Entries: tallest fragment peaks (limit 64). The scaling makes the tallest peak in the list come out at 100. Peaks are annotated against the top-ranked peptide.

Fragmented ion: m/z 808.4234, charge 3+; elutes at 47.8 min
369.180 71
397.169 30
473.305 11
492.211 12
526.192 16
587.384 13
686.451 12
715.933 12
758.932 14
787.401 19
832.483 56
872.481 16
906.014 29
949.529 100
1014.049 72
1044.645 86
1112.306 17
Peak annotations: 473.305 y5, 1044.645 y10, 758.932 y14++, 832.483 y15++ +F, 906.014 y16++ +F, 949.529 y17++ +S, 1014.049 y18++ +E, 397.169 b4, 369.180 a4, 492.211 internal FSQE
Peptide: [-17.0265]-QADVESFFSQEKPVYVILAAAK [90%]
Precursor error: +2.6 ppm; Share of listed intensity explained: 82%; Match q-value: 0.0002; Order not shown by the fragments: Q1-V4, S9-K12, P13-I17, L18-K22

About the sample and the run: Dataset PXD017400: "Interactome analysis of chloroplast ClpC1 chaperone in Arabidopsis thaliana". The sample is from Arabidopsis thaliana. Experimental condition: material: rosette leaf, StrepTactin affinity eluate. Digestion enzyme: trypsin. MS used: Q Exactive.